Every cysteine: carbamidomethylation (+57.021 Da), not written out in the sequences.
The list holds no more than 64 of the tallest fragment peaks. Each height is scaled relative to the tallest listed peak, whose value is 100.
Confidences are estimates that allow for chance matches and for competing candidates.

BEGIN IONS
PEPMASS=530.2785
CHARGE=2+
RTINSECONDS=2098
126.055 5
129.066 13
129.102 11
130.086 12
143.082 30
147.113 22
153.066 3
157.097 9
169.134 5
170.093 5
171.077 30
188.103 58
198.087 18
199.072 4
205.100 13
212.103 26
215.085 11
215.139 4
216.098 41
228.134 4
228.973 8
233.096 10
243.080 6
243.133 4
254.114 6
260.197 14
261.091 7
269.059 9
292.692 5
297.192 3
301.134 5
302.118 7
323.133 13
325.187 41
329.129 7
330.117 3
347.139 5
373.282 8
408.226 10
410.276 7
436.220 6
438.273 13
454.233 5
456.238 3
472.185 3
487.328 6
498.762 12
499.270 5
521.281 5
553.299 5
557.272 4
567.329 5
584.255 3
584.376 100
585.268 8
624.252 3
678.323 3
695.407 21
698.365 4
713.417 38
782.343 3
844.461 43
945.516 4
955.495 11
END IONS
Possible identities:
- NTMEPNLLK	99%
Mods: none; Formula: C45H78N12O15S; Precursor error: -0.6 ppm; Intensity explained: 68%; Backbone bonds with an ion: 8 of 8; Order not shown by the fragments: none
Ions assigned: {"147.113": "y1", "260.197": "y2", "373.282": "y3", "487.328": "y4", "584.376": "y5", "292.692": "y5++", "713.417": "y6", "844.461": "y7", "945.516": "y8", "216.098": "b2", "347.139": "b3", "129.102": "y1-H2O", "130.086": "y1-NH3", "695.407": "y6-H2O", "198.087": "b2-H2O", "199.072": "b2-NH3", "329.129": "b3-H2O", "782.343": "b7-H2O", "188.103": "a2", "205.100": "TM-CO internal", "212.103": "PN internal", "215.085": "TM-H2O internal", "228.134": "NL internal", "233.096": "TM internal", "243.080": "ME-H2O internal", "261.091": "ME internal", "325.187": "PNL internal", "438.273": "PNLL internal", "454.233": "EPNL internal", "472.185": "MEPN internal"}

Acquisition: Conditions of this sample: organism: Metallosphaera javensis; material: whole cells; treatment: none (host monoculture). Digestion enzyme: trypsin. Recorded with HCD fragmentation (instrument: Orbitrap Exploris 480).